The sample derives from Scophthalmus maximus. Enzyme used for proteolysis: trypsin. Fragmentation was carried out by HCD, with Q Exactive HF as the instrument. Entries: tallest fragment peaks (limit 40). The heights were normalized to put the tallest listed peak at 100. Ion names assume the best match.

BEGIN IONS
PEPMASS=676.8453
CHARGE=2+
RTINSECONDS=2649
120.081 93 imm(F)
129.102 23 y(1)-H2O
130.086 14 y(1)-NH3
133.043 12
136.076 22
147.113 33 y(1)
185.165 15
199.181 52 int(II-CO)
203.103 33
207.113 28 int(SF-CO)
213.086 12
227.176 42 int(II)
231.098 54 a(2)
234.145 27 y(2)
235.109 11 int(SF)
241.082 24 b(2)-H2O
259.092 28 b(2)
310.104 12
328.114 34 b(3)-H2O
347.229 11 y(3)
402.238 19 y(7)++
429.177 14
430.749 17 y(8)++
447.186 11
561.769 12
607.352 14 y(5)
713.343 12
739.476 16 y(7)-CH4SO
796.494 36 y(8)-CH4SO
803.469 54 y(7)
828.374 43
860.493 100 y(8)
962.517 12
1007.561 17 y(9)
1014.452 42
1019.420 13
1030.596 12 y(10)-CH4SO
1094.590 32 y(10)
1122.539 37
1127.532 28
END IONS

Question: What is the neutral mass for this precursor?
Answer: The value is 1351.676 Da, the product of (m/z − 1.00728) and 2.

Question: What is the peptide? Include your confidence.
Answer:
  EESFGPVM[+15.9949]IISK: confident

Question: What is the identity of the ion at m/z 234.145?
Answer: At m/z 234.145 the ion is y(2), which denotes the last 2 residues (SK), charge 1+.

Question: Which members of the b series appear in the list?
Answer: b2.

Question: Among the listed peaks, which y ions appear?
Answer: y1, y2, y3, y5, y7, y8, y9 and y10.